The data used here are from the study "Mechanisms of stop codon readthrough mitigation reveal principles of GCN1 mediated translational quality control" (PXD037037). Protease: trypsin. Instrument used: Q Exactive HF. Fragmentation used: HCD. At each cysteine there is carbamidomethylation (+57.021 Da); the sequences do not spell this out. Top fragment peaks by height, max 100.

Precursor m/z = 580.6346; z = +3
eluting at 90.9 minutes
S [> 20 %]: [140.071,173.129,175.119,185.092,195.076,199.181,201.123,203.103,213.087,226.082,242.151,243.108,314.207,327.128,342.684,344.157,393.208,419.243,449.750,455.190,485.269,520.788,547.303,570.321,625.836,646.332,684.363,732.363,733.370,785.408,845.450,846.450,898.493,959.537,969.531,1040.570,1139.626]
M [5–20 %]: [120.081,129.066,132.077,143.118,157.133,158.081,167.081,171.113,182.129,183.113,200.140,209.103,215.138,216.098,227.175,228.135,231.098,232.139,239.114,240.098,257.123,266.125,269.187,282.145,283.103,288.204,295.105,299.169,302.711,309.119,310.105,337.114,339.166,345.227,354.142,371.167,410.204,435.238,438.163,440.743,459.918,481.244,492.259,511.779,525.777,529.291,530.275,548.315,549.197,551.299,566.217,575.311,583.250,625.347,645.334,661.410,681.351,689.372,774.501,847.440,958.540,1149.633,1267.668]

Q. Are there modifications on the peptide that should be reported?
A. No modifications to list.

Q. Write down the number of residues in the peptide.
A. Peptide length = 15 residues.

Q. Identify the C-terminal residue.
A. It is arginine (R).

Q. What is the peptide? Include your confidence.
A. ETNQQVAALTHQMIR
Reliability: 0.99

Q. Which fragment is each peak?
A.
y1	175.12
y2	288.20
y3	419.24
y4	547.30
y5	684.36
y5++	342.68
y6	785.41
y6++	393.21
y7	898.49
y7++	449.75
y8	969.53
y8++	485.27
y9	1040.57
y9++	520.79
y10	1139.63
y10++	570.32
b2	231.10
y4-H2O	529.29
y4-NH3	530.28
y7-H2O++	440.74
y9-H2O++	511.78
y11-H2O++	625.35
y11-NH3++	625.84
y12-H2O++	689.37
b2-H2O	213.09
b3-H2O	327.13
b4-H2O	455.19
b5-H2O	583.25
a2	203.10
int. VA-CO	143.12
int. VA	171.11
int. QV-CO	200.14
int. LT	215.14
int. TN	216.10
int. QV	228.14
int. TH	239.11
int. VAA	242.15
int. NQ	243.11
int. QQ	257.12
int. HQ	266.13
int. QVA	299.17
int. TNQ	344.16
int. NQQ	371.17